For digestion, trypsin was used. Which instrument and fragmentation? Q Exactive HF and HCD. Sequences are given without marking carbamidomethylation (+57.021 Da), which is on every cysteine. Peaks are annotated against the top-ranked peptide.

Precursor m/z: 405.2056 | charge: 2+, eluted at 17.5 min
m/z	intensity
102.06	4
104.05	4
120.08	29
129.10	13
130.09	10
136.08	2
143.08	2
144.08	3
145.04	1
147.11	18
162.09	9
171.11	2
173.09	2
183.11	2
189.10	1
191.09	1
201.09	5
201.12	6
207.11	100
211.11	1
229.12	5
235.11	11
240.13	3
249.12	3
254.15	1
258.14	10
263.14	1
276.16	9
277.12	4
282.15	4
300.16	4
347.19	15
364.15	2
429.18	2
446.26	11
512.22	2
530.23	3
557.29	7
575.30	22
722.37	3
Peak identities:
147.11,y1
276.16,y2
347.19,y3
446.26,y4
575.30,y5
722.37,y6
235.11,b2
364.15,b3
129.10,y1-H2O
130.09,y1-NH3
258.14,y2-H2O
557.29,y5-H2O
207.11,a2
171.11,int VA
173.09,int AE-CO
201.09,int AE
201.12,int EV-CO
211.11,int EV-H2O
229.12,int EV
249.12,int FE-CO
277.12,int FE
282.15,int EVA-H2O
300.16,int EVA
102.06,imm. E
120.08,imm. F
Best match: SFEVAEK
Estimated probability: 0.99
Next best: nothing close
Modified residues: none
Elemental formula: C36H56N8O13
Calculated mass: 808.3967 Da
Mass error: -0.0 ppm
Matched intensity: 89%
Measured neutral mass: 808.397 Da